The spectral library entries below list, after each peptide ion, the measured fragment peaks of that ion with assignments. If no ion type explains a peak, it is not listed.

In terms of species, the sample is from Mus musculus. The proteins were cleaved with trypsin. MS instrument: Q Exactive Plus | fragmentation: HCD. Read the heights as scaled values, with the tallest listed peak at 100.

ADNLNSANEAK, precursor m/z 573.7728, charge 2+
84.045 18 imm(E-H2O)
84.081 85 imm(K-NH3)
86.097 38 imm(L/I)
87.056 41 imm(N)
88.040 15 imm(D)
102.056 25 imm(E)
129.103 100 y(1)-H2O
147.113 47 y(1)
187.072 33 b(2)
200.139 22 y(2)-H2O
301.114 35 b(3)
532.277 15 y(5)
619.302 30 y(6)
733.351 58 y(7)
846.428 19 y(8)
Estimated probability: 0.99

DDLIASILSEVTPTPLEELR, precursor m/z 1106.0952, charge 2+
175.120 14 y(1)
201.124 8 int SI
229.120 9 int DL
288.204 14 y(2)
344.146 59 b(3)
385.245 11 int LIAS
417.247 9 y(3)
457.230 27 b(4)
528.264 18 b(5)
597.293 19 b(6)-H2O
615.295 12 b(6)
710.369 41 b(7)-H2O
728.382 10 b(7)
756.422 24 y(6)
841.470 14 b(8)
954.527 100 y(8)
1039.535 10 b(10)-H2O
1055.574 64 y(9)
1154.642 45 y(10)
1283.672 25 y(11)
1370.722 69 y(12)
1483.803 57 y(13)
1596.874 10 y(14)
1683.917 15 y(15)
1754.939 13 y(16)
1755.941 15 y(16) M+1
Estimated probability: 0.99

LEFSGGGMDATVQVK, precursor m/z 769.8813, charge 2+
120.081 59 imm(F)
129.103 6 y(1)-H2O
130.087 7 y(1)-NH3
147.113 11 y(1)
207.113 16 int FS-CO
215.139 64 a(2)
217.098 2 int FS-H2O
228.135 4 int VQ
235.108 15 int FS
243.134 100 b(2)
246.182 11 y(2)
249.123 6 int EF-CO
259.106 4 int SGGG
277.118 2 int EF
329.184 2 int TVQ
349.151 2 int FSGG
356.230 8 y(3)-H2O
357.212 8 y(3)-NH3
374.241 15 y(3)
387.189 3 int DATV
390.202 10 b(3)
473.309 13 y(4)
477.234 3 b(4)
574.357 13 y(5)
639.814 2 y(13)-H2O++
645.394 16 y(6)
648.815 4 y(13)++
760.424 20 y(7)
891.462 7 y(8)
948.484 13 y(9)
1005.503 20 y(10)
1062.528 45 y(11)
1131.542 3 y(12)-H2O
1132.526 3 y(12)-NH3
1149.559 44 y(12)
1296.627 21 y(13)
Estimated probability: 0.99

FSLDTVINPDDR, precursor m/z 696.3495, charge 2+
120.081 97 imm(F)
175.120 87 y(1)
207.113 39 a(2)
217.098 12 b(2)-H2O
235.108 42 b(2)
290.146 46 y(2)
298.139 13 int SLD-H2O
316.151 18 int SLD
330.179 17 b(3)-H2O
463.218 17 b(4)
502.225 35 y(4)
616.269 54 y(5)
729.355 100 y(6)
828.424 33 y(7)
929.465 51 y(8)
1044.496 51 y(9)
1157.583 23 y(10)
Estimated probability: 0.99

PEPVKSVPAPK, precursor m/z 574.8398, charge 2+
84.045 7 imm(E-H2O)
84.082 16 imm(K-NH3)
102.056 5 imm(E)
129.103 47 y(1)-H2O
130.087 6 y(1)-NH3
147.113 10 y(1)
169.099 3 int PA
169.134 17 int PV-CO
197.129 15 int PV
199.108 56 a(2)
226.156 7 y(2)-H2O
227.103 62 b(2)
244.166 38 y(2)
315.204 4 y(3)
324.158 3 b(3)
325.225 7 int PVK
363.731 7 y(7)++
412.256 30 y(4)
423.227 5 b(4)
461.791 100 y(9)++
511.325 8 y(5)
517.305 12 y(10)-H2O++
526.313 5 y(10)++
598.356 17 y(6)
719.411 3 b(7)-H2O
726.452 24 y(7)
737.422 3 b(7)
825.524 6 y(8)
905.506 10 b(9)
922.573 65 y(9)
Estimated probability: 0.99